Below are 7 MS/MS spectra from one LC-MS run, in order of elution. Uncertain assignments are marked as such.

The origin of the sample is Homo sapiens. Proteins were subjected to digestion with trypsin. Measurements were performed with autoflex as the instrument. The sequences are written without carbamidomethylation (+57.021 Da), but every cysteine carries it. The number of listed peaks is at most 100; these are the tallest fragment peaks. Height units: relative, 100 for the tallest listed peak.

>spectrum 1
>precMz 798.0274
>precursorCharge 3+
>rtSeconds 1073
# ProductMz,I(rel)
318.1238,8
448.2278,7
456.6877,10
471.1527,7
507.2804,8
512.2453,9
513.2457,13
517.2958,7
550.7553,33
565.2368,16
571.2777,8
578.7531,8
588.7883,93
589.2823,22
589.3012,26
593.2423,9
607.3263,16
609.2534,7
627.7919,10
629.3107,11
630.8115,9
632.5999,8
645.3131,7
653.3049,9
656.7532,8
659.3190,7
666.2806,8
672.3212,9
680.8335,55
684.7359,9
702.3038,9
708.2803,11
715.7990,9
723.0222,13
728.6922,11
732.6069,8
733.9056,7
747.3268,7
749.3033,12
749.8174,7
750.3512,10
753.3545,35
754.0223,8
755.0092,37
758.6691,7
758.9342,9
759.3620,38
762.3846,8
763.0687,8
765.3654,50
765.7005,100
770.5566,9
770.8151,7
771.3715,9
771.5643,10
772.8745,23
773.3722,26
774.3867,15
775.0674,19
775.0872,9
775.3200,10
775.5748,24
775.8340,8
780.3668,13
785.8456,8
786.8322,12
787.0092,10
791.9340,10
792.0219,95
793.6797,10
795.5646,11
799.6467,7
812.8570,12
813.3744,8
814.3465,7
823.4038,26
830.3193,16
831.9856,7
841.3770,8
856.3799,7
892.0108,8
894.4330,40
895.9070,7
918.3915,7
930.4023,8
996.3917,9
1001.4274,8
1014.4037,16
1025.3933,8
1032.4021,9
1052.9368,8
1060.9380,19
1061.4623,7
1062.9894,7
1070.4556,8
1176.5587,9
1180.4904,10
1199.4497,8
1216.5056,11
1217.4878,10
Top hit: EPRPNSS[Phospho]PSPSPGQASETPHPR (prob. 0.70); EPRPNS[Phospho]SPSPSPGQASETPHPR (prob. 0.15)
Too few site-determining ions to place the modification firmly.
Protein: Sulfotransferase 2B1 (SULT2B1, O00204)
Peak assignments, assuming the first:
607.3263 → y5
823.4038 → y7
894.4330 → y8
1176.5587 → y11
588.7883 → y11 2+
680.8335 → y13 2+
772.8745 → y15 2+
856.3799 → y16 2+
755.0092 → y21 3+
1032.4021 → b9
565.2368 → b10 2+
1216.5056 → b11
749.8174 → b14 2+
1060.9380 → b20 2+
672.3212 → y13-NH3 2+
750.3512 → b7-H3PO4
830.3193 → b7-H2O
1014.4037 → b9-H2O
1199.4497 → b11-NH3
765.3654 → precursor-H3PO4 3+
792.0219 → precursor-H2O 3+
765.7005 → precursor-H3PO4 3+ isotope
773.3722 → y15 2+ isotope

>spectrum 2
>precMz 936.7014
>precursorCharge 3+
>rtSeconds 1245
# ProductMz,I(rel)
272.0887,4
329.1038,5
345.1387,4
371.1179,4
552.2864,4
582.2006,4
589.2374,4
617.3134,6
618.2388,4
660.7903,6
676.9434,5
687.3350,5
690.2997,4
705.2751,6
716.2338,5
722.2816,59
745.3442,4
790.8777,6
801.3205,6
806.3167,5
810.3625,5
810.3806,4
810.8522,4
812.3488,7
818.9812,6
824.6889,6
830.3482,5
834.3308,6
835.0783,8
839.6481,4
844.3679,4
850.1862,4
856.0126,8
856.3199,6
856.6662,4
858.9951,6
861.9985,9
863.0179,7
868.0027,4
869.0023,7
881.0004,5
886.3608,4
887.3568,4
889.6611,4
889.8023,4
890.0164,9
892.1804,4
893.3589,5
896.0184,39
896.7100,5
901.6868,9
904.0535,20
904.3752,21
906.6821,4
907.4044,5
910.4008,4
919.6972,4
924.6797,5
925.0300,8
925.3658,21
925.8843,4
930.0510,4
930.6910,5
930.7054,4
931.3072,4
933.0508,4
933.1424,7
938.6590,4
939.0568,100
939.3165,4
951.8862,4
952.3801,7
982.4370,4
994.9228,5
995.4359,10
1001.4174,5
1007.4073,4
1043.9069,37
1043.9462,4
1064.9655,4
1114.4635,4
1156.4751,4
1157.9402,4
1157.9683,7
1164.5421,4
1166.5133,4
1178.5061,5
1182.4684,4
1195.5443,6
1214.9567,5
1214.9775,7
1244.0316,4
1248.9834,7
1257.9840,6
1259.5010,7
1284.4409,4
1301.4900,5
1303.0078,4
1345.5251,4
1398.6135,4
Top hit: PGTQGHLGPEKEEEES[Phospho]DGEPEDSSTS (prob. 0.55); something unlisted (prob. 0.45)
Peak assignments:
722.2816 → y7
745.3442 → b14 2+
893.3589 → b16 2+
1043.9069 → b19 2+
1257.9840 → b23 2+
1301.4900 → b24 2+
844.3679 → b16-H3PO4 2+
994.9228 → b19-H3PO4 2+
1248.9834 → b23-H2O 2+
904.0535 → precursor-H3PO4 3+
930.7054 → precursor-H2O 3+

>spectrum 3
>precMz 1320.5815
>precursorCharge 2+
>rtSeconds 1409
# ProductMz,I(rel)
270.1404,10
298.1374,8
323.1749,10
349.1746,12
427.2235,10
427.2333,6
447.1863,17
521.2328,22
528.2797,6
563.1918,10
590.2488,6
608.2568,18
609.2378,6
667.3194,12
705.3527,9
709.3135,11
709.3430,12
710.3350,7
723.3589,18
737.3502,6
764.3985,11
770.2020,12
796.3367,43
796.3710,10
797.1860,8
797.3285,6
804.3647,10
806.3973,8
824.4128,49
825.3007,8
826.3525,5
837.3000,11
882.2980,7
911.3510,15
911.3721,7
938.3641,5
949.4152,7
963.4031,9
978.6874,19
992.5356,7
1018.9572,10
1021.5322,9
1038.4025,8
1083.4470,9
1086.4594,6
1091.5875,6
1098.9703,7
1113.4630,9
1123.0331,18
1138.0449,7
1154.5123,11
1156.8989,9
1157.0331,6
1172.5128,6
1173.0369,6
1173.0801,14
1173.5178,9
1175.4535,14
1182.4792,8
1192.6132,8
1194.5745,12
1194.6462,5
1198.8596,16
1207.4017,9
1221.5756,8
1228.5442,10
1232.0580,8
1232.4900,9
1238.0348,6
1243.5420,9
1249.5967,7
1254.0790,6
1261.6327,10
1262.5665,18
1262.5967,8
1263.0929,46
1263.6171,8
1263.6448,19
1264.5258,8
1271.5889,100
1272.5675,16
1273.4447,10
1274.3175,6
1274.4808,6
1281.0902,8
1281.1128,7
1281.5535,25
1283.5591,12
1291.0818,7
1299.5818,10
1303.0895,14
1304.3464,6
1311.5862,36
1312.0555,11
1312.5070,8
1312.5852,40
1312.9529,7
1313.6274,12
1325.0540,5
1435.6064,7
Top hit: PAEKPAETPVATS[Phospho]PTATDSTSGDSSR (prob. 0.85); something unlisted (prob. 0.15)
Formula: C104H171N30O48P; Monoisotopic mass: 2639.1600 Da; Explained intensity: 38%; Protein: UV excision repair protein RAD23 homolog B (RAD23B, P54727)
Peak assignments:
521.2328 → y5
608.2568 → y6
709.3135 → y7
796.3367 → y8
911.3721 → y9
1083.4470 → y11
1281.5535 → y13
298.1374 → b3
723.3589 → b7
824.4128 → b8
1091.5875 → b11
1192.6132 → b12
447.1863 → y4-NH3
590.2488 → y6-H2O
1264.5258 → y13-NH3
1098.9703 → y22-H2O 2+
1123.0331 → y23-H3PO4 2+
705.3527 → b7-H2O
806.3973 → b8-H2O
1261.6327 → b13-H3PO4
270.1404 → a3
1271.5889 → precursor-H3PO4 2+
1311.5862 → precursor-H2O 2+
1312.0555 → precursor-NH3 2+

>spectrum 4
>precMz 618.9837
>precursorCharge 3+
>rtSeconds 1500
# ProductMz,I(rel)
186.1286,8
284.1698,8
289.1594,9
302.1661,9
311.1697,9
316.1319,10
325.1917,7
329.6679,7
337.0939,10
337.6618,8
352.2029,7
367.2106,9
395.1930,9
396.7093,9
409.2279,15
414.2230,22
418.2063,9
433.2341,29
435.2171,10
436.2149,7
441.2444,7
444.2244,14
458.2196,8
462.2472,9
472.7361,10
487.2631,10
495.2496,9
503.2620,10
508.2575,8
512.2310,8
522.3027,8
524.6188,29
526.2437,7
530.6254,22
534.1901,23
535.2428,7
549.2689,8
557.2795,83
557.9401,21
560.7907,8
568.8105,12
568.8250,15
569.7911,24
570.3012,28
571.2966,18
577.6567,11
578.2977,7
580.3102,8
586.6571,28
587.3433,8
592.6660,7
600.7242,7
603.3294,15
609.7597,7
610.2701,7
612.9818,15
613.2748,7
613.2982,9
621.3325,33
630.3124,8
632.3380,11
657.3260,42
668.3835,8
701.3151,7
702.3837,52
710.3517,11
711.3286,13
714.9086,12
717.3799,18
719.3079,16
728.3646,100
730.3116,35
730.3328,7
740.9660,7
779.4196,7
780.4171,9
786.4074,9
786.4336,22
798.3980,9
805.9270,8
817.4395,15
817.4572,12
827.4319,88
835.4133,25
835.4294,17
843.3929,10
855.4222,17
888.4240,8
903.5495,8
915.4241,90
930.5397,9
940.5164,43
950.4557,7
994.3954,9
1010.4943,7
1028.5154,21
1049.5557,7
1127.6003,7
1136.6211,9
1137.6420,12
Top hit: GKPASPT[Phospho]PVIVASHTANK (prob. 0.80); GKPAS[Phospho]PTPVIVASHTANK (prob. 0.15)
Too few site-determining ions to place the modification firmly.
Protein: Coatomer subunit beta' (COPB2, P35606)
Peak assignments, assuming the first:
433.2341 → y4
570.3012 → y5
657.3260 → y6
728.3646 → y7
827.4319 → y8
414.2230 → y8 2+
940.5164 → y9
1136.6211 → y11
568.8250 → y11 2+
835.4133 → y16 2+
557.2795 → y16 3+
441.2444 → b5
719.3079 → b7
915.4241 → b9
458.2196 → b9 2+
1028.5154 → b10
1127.6003 → b11
710.3517 → y7-H2O
711.3286 → y7-NH3
462.2472 → y9-NH3 2+
702.3837 → y14-H3PO4 2+
786.4336 → y16-H3PO4 2+
621.3325 → b7-H3PO4
311.1697 → b7-H3PO4 2+
817.4572 → b9-H3PO4
409.2279 → b9-H3PO4 2+
930.5397 → b10-H3PO4
1010.4943 → b10-H2O
805.9270 → b17-H3PO4 2+
612.9818 → precursor-H2O 3+
613.2982 → precursor-NH3 3+
534.1901 → int. PASPT[Phospho]

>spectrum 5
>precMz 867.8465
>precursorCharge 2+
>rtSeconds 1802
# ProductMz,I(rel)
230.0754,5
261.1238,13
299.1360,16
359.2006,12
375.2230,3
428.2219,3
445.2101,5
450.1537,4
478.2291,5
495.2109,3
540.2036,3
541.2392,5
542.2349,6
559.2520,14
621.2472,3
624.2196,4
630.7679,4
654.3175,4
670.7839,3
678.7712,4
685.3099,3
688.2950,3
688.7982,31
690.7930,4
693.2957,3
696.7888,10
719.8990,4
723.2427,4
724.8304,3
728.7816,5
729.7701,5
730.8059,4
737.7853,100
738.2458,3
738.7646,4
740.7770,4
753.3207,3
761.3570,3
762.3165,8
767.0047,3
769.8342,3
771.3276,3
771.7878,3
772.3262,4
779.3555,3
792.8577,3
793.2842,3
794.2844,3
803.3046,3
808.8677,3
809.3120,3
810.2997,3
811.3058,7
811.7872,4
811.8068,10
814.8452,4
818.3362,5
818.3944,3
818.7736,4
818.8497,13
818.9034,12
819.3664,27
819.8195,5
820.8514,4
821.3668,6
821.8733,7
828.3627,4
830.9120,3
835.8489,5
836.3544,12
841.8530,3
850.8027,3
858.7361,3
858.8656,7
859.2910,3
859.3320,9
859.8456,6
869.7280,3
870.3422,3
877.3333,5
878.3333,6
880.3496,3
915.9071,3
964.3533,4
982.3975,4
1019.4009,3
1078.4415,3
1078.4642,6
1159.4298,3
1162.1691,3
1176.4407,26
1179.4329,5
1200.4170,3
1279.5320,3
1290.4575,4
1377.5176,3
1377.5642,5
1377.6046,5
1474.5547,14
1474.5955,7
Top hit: LM[Oxidation]PSNPDSGMYS[Phospho]PSR (prob. 0.98)
Formula: C68H108N19O28PS2; Monoisotopic mass: 1733.6790 Da; Explained intensity: 52%; Protein: AT-rich interactive domain-containing protein 1A (ARID1A, O14497)
Peak assignments:
359.2006 → y3
877.3333 → y7
964.3533 → y8
540.2036 → y9 2+
1176.4407 → y10
1290.4575 → y11
1377.5176 → y12
1474.5547 → y13
737.7853 → y13 2+
811.3058 → y14 2+
261.1238 → b2
445.2101 → b4
559.2520 → b5
771.3276 → b7
428.2219 → y4-H3PO4
779.3555 → y7-H3PO4
1078.4642 → y10-H3PO4
1159.4298 → y10-NH3
1279.5320 → y12-H3PO4
688.7982 → y13-H3PO4 2+
728.7816 → y13-H2O 2+
762.3165 → y14-H3PO4 2+
541.2392 → b5-H2O
542.2349 → b5-NH3
753.3207 → b7-H2O
818.8497 → precursor-H3PO4 2+
835.8489 → precursor-CH4SO 2+
859.3320 → precursor-NH3 2+
299.1360 → int. PSN
811.8068 → y14 2+ isotope

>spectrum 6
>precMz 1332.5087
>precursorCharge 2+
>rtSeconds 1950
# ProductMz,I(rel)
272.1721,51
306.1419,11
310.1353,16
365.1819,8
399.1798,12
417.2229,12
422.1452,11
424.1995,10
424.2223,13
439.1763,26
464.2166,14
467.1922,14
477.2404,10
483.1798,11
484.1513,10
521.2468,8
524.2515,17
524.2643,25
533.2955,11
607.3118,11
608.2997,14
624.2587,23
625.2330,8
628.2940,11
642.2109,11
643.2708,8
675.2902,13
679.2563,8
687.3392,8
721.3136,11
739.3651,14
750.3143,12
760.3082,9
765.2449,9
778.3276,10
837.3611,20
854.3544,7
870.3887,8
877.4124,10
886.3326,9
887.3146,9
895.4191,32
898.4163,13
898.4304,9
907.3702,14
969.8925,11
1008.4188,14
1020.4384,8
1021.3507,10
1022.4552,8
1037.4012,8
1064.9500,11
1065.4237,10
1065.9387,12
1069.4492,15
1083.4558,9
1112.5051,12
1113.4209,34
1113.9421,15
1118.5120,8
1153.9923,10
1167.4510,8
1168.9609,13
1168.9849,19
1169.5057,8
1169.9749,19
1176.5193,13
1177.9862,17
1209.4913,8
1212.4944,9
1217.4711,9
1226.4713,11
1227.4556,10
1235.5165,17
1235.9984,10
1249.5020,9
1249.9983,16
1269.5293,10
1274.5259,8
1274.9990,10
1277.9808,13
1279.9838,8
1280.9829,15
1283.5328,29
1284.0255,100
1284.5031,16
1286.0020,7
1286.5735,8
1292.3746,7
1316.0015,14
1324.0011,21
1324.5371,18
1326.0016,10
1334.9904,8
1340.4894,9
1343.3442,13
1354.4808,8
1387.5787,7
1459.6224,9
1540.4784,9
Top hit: PDPEPVSDNEEDS[Phospho]YDEEIHDPR (prob. 0.65); PDPEPVSDNEEDSY[Phospho]DEEIHDPR (prob. 0.20); something unlisted (prob. 0.15)
Too few site-determining ions to place the modification firmly.
Protein: Tight junction protein 1 (TJP1, Q07157)
Peak assignments, assuming the first:
272.1721 → y2
524.2515 → y4
895.4191 → y7
1340.4894 → y10
1113.4209 → y18 2+
1226.4713 → y20 2+
310.1353 → b3
439.1763 → b4
837.3611 → b8
1209.4913 → b11
1324.5371 → b12
877.4124 → y7-H2O
1168.9609 → y19-H2O 2+
1217.4711 → y20-H2O 2+
1274.9990 → y21-H2O 2+
1283.5328 → precursor-H3PO4 2+
1324.0011 → precursor-NH3 2+

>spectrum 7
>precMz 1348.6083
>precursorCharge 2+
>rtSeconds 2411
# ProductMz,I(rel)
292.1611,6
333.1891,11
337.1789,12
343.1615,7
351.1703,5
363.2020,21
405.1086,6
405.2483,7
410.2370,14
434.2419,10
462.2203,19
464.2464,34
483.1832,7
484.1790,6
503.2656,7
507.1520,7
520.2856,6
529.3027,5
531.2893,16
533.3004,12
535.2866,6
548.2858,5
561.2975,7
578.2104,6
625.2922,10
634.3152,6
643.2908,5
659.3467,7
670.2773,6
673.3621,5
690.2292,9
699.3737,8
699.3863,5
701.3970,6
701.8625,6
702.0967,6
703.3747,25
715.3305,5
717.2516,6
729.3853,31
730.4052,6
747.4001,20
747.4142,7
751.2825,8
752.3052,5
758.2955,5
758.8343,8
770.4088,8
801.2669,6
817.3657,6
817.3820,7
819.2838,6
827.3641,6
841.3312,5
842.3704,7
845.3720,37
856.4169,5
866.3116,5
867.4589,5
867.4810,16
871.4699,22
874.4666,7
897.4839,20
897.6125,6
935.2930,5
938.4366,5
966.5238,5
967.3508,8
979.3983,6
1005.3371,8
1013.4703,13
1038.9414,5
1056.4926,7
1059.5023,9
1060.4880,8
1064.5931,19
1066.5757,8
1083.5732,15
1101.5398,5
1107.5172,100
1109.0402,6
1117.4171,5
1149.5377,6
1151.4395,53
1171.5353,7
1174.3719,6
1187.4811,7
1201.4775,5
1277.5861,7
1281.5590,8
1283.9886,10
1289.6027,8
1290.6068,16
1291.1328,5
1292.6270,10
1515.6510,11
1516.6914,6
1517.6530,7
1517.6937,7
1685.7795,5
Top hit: LSTT[Phospho]PPPAPAPAPAPVPSTDECEDAK (prob. 0.45); LS[Phospho]TTPPPAPAPAPAPVPSTDECEDAK (prob. 0.30); LST[Phospho]TPPPAPAPAPAPVPSTDECEDAK (prob. 0.15)
Too few site-determining ions to place the modification firmly.
Protein: Isoform 2 of AP-3 complex subunit delta-1 (AP3D1, O14617-2)
Peak assignments, assuming the first:
462.2203 → y4
751.2825 → y6
866.3116 → y7
967.3508 → y8
1151.4395 → y10
1515.6510 → y14
842.3704 → y16 2+
1107.5172 → y22 2+
483.1832 → b4
845.3720 → b8
1013.4703 → b10
747.4001 → b8-H3PO4
827.3641 → b8-H2O
1083.5732 → b12-H3PO4
817.3820 → a8
292.1611 → int. PPP
363.2020 → int. PPPA
531.2893 → int. PPPAPA
533.3004 → int. PAPAPV
690.2292 → int. PSTDEC